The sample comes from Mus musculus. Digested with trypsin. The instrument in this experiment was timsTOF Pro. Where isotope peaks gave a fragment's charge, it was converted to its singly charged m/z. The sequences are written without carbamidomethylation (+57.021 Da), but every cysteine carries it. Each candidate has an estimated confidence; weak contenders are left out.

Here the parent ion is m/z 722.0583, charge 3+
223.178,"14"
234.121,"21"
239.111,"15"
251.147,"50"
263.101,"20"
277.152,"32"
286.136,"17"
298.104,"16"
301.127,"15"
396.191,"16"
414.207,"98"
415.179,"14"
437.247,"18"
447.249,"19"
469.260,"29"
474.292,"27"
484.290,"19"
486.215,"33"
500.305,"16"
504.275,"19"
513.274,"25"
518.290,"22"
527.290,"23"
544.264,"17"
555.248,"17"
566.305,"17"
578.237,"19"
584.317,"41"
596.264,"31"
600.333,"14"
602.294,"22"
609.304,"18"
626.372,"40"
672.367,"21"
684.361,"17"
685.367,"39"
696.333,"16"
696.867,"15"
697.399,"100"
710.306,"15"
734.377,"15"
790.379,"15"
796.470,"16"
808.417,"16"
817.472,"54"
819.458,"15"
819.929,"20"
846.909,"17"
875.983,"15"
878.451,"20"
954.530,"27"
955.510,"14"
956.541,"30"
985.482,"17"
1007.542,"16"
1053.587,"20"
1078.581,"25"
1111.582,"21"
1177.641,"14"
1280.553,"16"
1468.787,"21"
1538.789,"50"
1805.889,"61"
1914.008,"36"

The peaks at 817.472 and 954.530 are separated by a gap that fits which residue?
Gap 137.058: histidine (H), residue mass 137.059.

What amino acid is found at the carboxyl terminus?
K (lysine).

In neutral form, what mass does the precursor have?
2163.153 Da, found by subtracting 1.00728 from the m/z and multiplying the difference by 3.

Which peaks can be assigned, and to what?
y_4 at 474.29 | y_7 +TLE at 817.47 | y_8 +H at 954.53 | y_9 +V at 1053.59 | y_13++ at 734.38 | y_14 +A at 1538.79 | y_16++ +LV at 875.98 | y_16+++ at 584.32 | y_17 +Y at 1914.01 | y_18+++ +H at 684.36 | b_2 +LH at 251.15 | b_3 +Y at 414.21 | b_4 +L at 527.29 | b_5 +V at 626.37 | b_6 +A at 697.40 | b_7 +V at 796.47 | b_10 +DEA at 1111.58 | b_16 at 1805.89 | y_8-NH3++ at 469.26 | y_9-H2O++ at 518.29 | b_8-H2O++ at 447.25 | internal HT at 239.11 | internal YL at 277.15 | internal AVD at 286.14 | internal HY at 301.13 | internal AVDE at 415.18

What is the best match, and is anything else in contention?
1. LHYLVAVDEAVHTLEDLVK [firm]